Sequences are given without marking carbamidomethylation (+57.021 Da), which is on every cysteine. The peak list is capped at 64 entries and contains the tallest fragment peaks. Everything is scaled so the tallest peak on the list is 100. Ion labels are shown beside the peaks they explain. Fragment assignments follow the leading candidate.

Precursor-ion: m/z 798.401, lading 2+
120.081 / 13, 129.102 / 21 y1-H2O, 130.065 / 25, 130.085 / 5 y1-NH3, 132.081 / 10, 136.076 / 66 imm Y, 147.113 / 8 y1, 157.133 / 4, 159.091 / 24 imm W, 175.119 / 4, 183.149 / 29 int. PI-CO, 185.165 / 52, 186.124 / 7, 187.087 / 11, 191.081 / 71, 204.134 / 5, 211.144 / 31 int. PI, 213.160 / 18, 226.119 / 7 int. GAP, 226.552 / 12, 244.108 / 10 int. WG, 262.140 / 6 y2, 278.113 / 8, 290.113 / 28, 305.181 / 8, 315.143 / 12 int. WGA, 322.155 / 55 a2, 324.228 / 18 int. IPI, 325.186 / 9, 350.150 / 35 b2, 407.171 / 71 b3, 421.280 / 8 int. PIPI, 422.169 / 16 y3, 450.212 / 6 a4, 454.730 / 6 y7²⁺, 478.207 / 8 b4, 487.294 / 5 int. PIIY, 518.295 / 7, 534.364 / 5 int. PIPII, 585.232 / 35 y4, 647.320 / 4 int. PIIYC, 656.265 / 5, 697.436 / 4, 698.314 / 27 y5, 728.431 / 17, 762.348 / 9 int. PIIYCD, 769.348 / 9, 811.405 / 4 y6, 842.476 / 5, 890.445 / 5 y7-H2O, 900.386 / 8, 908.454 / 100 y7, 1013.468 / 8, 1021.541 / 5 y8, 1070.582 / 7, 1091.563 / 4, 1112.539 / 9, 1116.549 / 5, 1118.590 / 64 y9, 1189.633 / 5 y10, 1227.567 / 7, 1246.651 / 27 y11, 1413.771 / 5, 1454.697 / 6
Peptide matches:
1. YWGAPIPIIYCDK [very high, 99%]
Formula: C77H110N16O19S
Share of listed intensity explained: 65%
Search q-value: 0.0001
Source protein: Leucine--tRNA ligase (leuS, H9U9L7)
Protein's organism: Fervidobacterium pennivorans
Residues the ladder does not order: Y1-W2
Looks chimeric with: IVSGGTDTHLMLVDLNPLNVTGK/3 at m/z 798.76, with y2 at 204.134, b2 at 213.160, y3 at 305.181, y5 at 518.295, y7 at 728.431, y8 at 842.476, y10 at 1070.582, b11 at 1112.539, y13 at 1413.771

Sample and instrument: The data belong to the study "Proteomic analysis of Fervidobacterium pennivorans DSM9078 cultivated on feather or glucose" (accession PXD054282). The sample was taken from Fervidobacterium pennivorans DSM 9078. Protease used: trypsin. MS/MS acquired on Orbitrap Exploris 480.